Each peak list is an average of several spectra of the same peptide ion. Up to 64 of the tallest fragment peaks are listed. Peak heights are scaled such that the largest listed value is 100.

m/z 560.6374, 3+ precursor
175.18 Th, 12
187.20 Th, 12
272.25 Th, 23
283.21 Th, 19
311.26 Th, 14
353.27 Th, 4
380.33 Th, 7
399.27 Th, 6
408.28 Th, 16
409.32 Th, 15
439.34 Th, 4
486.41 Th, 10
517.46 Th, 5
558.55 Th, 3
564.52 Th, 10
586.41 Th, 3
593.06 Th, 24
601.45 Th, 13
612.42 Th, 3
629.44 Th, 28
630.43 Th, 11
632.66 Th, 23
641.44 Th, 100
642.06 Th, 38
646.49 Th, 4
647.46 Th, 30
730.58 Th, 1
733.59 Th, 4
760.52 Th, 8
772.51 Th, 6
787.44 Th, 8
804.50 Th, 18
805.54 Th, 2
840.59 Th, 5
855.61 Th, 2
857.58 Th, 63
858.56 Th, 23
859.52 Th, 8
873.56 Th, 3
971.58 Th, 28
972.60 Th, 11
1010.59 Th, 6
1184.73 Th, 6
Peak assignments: 175.18 (y1 +R), 272.25 (y2 +P), 409.32 (y3 +H), 647.46 (y5 +HT), 760.52 (y6 +L), 857.58 (y7 +P), 971.58 (y8 +N), 486.41 (y8 2+), 564.52 (y10 2+ +GV), 1184.73 (y11 +G), 593.06 (y11 2+), 641.44 (y12 2+ +P), 733.59 (y14 2+ +LA), 399.27 (b4), 517.46 (b11 2+), 629.44 (y5-H2O), 840.59 (y7-NH3), 632.66 (y12-H2O 2+), 311.26 (b3-NH3), 187.20 (a2), 858.56 (y7 isotope), 972.60 (y8 isotope)
Assignment: VDLAPGGVNPLHTHPR [secure, 99%]
Mods: none
Chemical formula: C74H118N24O21
Intensity explained: 72%
Bond coverage: 11 of 15
Order not shown by the fragments: V1-D2, L3-A4, G7-V8, H12-T13

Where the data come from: Sample source (organism): Zea mays. Fragmentation: HCD. Expect fragment mass errors of up to 0.5 m/z.